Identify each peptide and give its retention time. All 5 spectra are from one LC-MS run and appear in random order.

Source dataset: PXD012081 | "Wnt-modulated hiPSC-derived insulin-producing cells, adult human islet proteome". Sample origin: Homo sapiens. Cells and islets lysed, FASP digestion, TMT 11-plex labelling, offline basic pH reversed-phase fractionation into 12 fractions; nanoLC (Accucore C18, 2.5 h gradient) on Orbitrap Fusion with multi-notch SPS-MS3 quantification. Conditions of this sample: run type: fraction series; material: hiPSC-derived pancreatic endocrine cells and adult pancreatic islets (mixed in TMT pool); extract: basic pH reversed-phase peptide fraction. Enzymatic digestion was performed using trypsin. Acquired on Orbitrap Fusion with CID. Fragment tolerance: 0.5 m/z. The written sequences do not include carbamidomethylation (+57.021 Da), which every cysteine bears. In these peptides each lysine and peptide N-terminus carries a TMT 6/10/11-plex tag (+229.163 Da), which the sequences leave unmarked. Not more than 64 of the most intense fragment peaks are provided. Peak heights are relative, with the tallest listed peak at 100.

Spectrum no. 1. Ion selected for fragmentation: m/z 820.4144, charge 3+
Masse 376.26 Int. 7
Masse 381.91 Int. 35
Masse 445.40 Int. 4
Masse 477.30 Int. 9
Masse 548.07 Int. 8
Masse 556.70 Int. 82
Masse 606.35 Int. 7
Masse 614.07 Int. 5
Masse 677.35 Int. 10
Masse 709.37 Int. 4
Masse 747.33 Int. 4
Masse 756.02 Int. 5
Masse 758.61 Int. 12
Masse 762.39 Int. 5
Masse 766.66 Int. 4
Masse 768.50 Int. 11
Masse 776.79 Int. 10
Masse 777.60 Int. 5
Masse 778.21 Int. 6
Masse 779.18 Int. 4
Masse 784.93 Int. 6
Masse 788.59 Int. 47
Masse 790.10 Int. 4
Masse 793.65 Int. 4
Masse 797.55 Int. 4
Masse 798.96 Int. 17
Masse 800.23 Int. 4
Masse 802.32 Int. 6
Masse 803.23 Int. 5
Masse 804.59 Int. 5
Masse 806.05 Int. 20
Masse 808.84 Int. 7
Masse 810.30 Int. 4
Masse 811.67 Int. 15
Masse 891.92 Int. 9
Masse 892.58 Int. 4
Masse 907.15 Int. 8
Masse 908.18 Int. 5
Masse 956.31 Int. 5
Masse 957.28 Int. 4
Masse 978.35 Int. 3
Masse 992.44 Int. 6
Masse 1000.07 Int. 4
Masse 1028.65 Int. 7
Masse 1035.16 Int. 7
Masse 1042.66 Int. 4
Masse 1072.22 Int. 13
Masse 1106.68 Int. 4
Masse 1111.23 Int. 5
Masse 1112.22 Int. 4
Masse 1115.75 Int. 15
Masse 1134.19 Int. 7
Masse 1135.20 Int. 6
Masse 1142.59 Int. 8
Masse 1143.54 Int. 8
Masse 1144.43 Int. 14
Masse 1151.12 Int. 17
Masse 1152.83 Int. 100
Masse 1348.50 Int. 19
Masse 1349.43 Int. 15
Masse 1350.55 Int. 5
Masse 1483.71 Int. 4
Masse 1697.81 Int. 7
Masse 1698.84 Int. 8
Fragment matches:
| m/z | ion |
|---|---|
| 381.91 | y4 2+ |
| 477.30 | y2 |
| 548.07 | b4 |
| 556.70 | y7 2+ |
| 606.35 | y3 |
| 677.35 | b5 |
| 762.39 | y4 |
| 776.79 | y11 2+ |
| 778.21 | b6 |
| 779.18 | b6 13C |
| 891.92 | y13 2+ |
| 907.15 | b7 |
| 908.18 | b7 13C |
| 956.31 | y14 2+ |
| 1000.07 | y15 2+ |
| 1028.65 | y16 2+ |
| 1035.16 | b8 |
| 1042.66 | b17 2+ |
| 1072.22 | y17 2+ |
| 1348.50 | b11 |
| 1349.43 | b11 13C |
| 1697.81 | b14 |
| 1698.84 | b14 13C |
Interpretation: SSGSETEQVVDFSDRETK (confidence 99%)
RT: 45.7 min

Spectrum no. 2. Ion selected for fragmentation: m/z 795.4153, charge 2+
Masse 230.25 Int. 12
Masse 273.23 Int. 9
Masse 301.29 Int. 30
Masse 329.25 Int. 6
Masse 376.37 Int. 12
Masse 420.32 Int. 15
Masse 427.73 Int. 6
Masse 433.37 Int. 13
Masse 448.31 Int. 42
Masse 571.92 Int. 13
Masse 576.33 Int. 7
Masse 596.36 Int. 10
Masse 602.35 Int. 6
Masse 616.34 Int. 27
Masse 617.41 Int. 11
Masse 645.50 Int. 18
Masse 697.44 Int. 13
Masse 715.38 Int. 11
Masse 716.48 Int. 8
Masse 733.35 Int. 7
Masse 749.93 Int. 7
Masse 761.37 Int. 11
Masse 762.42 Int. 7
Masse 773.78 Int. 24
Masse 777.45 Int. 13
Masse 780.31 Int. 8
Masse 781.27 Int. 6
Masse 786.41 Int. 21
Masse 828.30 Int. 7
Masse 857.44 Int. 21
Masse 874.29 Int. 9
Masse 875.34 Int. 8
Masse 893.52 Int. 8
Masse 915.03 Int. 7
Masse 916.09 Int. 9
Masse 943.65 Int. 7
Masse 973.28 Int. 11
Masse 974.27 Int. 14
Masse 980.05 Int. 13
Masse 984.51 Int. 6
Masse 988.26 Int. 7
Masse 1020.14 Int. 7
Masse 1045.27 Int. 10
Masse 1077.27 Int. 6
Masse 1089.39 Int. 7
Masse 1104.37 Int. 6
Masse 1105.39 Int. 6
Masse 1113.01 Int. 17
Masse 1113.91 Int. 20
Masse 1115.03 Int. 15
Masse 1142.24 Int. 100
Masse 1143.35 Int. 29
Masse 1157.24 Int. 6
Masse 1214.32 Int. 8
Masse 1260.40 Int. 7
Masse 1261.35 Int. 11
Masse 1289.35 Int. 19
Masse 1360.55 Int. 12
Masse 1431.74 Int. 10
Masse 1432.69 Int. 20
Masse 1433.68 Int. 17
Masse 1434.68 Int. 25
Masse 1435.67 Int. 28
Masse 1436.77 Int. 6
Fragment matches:
| m/z | ion |
|---|---|
| 273.23 | a1 |
| 301.29 | b1 |
| 376.37 | y1 |
| 420.32 | a2 |
| 433.37 | y2 |
| 448.31 | b2 |
| 571.92 | y8 2+ |
| 596.36 | y3 |
| 602.35 | b4 |
| 645.50 | y9 2+ |
| 697.44 | y4 |
| 715.38 | b5-H2O |
| 733.35 | b5 |
| 786.41 | prec-H2O 2+ |
| 857.44 | y5 |
| 893.52 | b6 |
Interpretation: AFPGMCTYGK (confidence 99%)
RT: 74.4 min

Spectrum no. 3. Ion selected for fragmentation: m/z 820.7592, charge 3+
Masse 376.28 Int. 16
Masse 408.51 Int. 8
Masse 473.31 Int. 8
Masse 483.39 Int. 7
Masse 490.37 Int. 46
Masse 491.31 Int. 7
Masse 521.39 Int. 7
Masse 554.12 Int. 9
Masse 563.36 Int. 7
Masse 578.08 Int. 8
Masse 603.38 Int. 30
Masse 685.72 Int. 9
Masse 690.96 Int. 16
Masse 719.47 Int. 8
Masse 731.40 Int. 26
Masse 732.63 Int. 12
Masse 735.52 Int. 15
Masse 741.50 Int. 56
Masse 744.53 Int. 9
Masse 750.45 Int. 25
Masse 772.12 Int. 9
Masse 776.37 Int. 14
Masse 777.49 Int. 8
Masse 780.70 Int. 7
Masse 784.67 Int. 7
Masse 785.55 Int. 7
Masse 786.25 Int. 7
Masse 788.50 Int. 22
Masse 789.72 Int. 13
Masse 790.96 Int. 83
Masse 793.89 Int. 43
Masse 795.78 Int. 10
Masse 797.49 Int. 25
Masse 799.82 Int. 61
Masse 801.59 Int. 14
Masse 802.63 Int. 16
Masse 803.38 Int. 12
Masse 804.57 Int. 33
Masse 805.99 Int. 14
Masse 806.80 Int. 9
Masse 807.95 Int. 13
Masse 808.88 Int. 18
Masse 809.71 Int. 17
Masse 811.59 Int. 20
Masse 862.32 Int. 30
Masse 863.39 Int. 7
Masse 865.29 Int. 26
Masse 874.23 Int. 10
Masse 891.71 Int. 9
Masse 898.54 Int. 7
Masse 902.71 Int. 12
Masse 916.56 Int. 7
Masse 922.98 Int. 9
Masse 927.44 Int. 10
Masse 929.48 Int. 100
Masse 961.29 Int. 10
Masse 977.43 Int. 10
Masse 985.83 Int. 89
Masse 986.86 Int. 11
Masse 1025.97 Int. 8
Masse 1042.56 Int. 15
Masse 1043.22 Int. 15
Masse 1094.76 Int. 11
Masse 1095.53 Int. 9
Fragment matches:
| m/z | ion |
|---|---|
| 376.28 | y1 |
| 473.31 | y2-NH3 |
| 490.37 | y2 |
| 491.31 | y2 13C |
| 563.36 | b8 2+ |
| 603.38 | y3 |
| 690.96 | b10-H2O 2+ |
| 731.40 | y4 |
| 741.50 | b11-H2O 2+ |
| 750.45 | b11 2+ |
| 776.37 | y11 2+ |
| 790.96 | b12-H2O 2+ |
| 799.82 | b12 2+ |
| 865.29 | b13 2+ |
| 929.48 | b14 2+ |
| 985.83 | b15 2+ |
| 1043.22 | b16 2+ |
Interpretation: GIHENETDSWTVMQINK (confidence 99%)
RT: 94.2 min

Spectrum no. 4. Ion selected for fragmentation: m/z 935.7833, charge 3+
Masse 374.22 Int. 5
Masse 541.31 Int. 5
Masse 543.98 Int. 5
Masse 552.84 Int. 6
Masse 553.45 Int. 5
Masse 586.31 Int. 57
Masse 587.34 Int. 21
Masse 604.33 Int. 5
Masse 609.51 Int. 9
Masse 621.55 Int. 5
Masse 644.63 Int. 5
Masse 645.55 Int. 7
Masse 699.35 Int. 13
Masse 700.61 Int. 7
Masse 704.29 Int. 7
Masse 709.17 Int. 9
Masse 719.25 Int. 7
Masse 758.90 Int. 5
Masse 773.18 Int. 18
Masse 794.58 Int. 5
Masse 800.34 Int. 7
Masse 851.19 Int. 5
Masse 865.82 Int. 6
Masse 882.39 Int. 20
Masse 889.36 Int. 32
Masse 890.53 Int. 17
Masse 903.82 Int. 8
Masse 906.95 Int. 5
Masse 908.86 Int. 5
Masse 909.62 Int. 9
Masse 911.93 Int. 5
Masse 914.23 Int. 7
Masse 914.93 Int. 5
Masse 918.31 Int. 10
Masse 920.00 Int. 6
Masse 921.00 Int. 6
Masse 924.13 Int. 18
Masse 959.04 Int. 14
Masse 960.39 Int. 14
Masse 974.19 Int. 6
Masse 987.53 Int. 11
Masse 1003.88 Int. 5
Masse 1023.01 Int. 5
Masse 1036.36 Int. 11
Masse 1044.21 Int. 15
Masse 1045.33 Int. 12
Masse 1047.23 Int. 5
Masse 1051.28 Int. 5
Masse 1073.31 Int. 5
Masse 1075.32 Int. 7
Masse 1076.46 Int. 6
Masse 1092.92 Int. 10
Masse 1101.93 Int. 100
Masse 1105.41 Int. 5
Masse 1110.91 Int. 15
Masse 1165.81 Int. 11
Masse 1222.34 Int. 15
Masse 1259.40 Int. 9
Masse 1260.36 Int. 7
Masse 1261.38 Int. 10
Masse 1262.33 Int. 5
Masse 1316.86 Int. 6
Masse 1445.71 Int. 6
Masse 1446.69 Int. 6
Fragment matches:
| m/z | ion |
|---|---|
| 374.22 | y3 |
| 541.31 | b3 |
| 586.31 | y5 |
| 587.34 | y5 13C |
| 699.35 | y6 |
| 704.29 | b4 |
| 800.34 | y7 |
| 889.36 | b6 |
| 890.53 | b6 13C |
| 959.04 | y17 2+ |
| 960.39 | b15 2+ |
| 1023.01 | y18 2+ |
| 1101.93 | b18-H2O 2+ |
| 1110.91 | b18 2+ |
| 1259.40 | b9 |
| 1260.36 | b9 13C |
| 1445.71 | b10 |
| 1446.69 | b10 13C |
Interpretation: TPLYGQPSWWGEDDGSTLPDAQR (confidence 99%)
RT: 139.1 min

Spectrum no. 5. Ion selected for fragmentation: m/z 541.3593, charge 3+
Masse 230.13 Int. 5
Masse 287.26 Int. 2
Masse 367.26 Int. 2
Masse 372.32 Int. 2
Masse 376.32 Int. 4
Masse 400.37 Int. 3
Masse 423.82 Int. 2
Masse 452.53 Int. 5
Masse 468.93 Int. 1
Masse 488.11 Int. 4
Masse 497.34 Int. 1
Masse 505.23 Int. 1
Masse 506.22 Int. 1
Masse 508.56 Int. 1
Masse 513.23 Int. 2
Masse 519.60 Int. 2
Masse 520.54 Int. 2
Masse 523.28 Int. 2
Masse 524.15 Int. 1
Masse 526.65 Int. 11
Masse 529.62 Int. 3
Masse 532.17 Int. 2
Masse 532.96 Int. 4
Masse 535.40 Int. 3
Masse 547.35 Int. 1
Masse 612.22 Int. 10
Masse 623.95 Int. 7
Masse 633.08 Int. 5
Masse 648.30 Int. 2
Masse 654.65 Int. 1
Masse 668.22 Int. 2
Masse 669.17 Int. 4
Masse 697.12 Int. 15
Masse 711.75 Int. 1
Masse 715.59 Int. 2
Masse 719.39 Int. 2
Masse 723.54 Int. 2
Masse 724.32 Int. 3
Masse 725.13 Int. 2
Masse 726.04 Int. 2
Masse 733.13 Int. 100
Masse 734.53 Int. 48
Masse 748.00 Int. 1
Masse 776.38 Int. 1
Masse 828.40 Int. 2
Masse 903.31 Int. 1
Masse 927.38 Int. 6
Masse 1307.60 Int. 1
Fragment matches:
| m/z | ion |
|---|---|
| 372.32 | a2 |
| 376.32 | y1 |
| 400.37 | b2 |
| 452.53 | y4 2+ |
| 488.11 | y5 2+ |
| 535.40 | prec-H2O 3+ |
| 612.22 | y7 2+ |
| 623.95 | b8 2+ |
| 733.13 | y2 |
Interpretation: GIFTAGLKK (confidence 99%)
RT: 81.8 min